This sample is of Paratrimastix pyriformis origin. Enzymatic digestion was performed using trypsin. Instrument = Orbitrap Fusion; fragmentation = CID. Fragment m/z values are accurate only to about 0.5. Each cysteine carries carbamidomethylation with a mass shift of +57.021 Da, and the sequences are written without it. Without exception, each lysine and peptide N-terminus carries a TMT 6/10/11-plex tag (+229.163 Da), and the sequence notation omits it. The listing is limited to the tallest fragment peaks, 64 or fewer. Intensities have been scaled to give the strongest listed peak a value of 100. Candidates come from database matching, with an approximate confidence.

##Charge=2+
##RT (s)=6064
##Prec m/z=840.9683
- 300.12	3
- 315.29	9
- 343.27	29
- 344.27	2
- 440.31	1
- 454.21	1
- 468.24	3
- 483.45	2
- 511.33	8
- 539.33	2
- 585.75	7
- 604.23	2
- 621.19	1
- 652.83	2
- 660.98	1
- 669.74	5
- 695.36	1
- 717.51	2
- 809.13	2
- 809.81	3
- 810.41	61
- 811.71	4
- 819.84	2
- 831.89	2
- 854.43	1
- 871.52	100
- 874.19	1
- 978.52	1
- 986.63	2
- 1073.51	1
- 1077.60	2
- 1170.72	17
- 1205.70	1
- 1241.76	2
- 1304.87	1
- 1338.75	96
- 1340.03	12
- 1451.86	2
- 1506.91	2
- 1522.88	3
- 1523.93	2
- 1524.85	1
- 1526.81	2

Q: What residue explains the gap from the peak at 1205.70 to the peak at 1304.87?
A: A residue mass of 99.07, that of valine (V), matches the observed gap of 99.17.

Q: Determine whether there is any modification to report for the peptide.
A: No, none.

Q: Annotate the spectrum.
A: 315.29: a(1)+; 343.27: b(1)+; 483.45: a(3)+; 511.33: b(3)+; 585.75: y(11)++; 669.74: y(13)++; 810.41: b(6)+; 871.52: y(8)+; 986.63: y(9)+; 1077.60: b(9)+; 1170.72: y(11)+; 1205.70: b(10)+; 1241.76: y(12)+; 1304.87: b(11)+; 1338.75: y(13)+; 1506.91: b(13)+

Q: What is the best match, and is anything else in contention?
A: LPAPSDPAVQVMAR, 0.99